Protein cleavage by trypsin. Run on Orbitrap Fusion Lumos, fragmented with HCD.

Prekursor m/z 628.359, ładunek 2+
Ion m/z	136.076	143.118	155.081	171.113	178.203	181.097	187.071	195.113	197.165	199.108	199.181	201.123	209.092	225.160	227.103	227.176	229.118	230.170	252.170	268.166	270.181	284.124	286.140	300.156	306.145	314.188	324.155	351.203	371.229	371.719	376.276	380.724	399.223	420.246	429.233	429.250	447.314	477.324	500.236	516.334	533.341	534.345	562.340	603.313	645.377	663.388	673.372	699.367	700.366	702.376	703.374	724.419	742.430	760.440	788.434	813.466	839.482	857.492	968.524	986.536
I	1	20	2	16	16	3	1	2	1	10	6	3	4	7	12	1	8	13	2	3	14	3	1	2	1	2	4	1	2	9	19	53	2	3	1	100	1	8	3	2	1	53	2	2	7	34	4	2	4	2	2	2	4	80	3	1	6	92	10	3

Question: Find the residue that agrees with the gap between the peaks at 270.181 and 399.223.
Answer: Subtraction gives 129.042, which matches the residue mass of glutamate (E) (129.043).

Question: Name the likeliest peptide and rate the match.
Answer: GIVEPPEGTK[+229.1629] (very high)

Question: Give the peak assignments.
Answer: y(1) 376.276 | y(2) 477.324 | y(3) 534.345 | y(4) 663.388 | y(5) 760.440 | y(5)++ 380.724 | y(6) 857.492 | y(6)++ 429.250 | y(7) 986.536 | b(2) 171.113 | b(3) 270.181 | b(4) 399.223 | y(3)-H2O 516.334 | y(4)-H2O 645.377 | y(5)-H2O 742.430 | y(5)-H2O++ 371.719 | y(6)-H2O 839.482 | y(6)-H2O++ 420.246 | y(7)-H2O 968.524 | b(3)-H2O 252.170 | a(2) 143.118 | a(4) 371.229 | internal EG 187.071 | internal PP 195.113 | internal EP-CO 199.108 | internal VE-CO 201.123 | internal EP-H2O 209.092 | internal EP 227.103 | internal VE 229.118 | internal PEG 284.124 | internal EPP-H2O 306.145 | internal EPP 324.155 | tag ion 230.170

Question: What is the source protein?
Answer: Cytidine monophosphate-N-acetylneuraminic acid hydroxylase (Cmah, Q61419), residues 419 to 428.

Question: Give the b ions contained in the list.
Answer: b2, b3 and b4.

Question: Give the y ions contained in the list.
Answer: y1, y2, y3, y4, y5, y6 and y7.